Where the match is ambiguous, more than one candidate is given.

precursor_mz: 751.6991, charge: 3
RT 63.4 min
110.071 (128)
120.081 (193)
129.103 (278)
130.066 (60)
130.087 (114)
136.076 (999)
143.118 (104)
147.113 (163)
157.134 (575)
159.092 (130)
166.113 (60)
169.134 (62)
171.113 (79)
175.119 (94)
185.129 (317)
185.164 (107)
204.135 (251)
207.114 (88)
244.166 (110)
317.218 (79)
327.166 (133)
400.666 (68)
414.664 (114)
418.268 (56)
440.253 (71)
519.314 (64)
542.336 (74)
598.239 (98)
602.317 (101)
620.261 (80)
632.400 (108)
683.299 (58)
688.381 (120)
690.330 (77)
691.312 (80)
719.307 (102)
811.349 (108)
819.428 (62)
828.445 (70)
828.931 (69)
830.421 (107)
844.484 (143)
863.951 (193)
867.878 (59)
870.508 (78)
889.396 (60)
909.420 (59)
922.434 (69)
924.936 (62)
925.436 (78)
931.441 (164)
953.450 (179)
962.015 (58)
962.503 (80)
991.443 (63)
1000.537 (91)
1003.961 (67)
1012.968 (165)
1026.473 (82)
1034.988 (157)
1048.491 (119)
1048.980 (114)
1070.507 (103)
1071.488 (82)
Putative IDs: {"LAYGGAQEYFGITPDLTTLGK plus a potassium ion in place of a proton (+37.956 Da), site not determined": 0.90}
Ion assignments: imm F (120.081), y1-H2O (129.103), y1-NH3 (130.087), imm Y (136.076), internal GI-CO (143.118), y1 (147.113), a2 (157.134), internal GI (171.113), b2 (185.129), y2 (204.135), y3 (317.218), y4 (418.268), y5 (519.314), y6 (632.400), y19^3 (690.330), y8 (844.484), y17^2 (924.936), y17^2 13C (925.436), y18^2 (953.450), y19-NH3^2 (1026.473), y19^2 (1034.988), y20^2 (1070.507)

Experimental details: Proteins were proteolysed with trypsin. Fragmentation: HCD.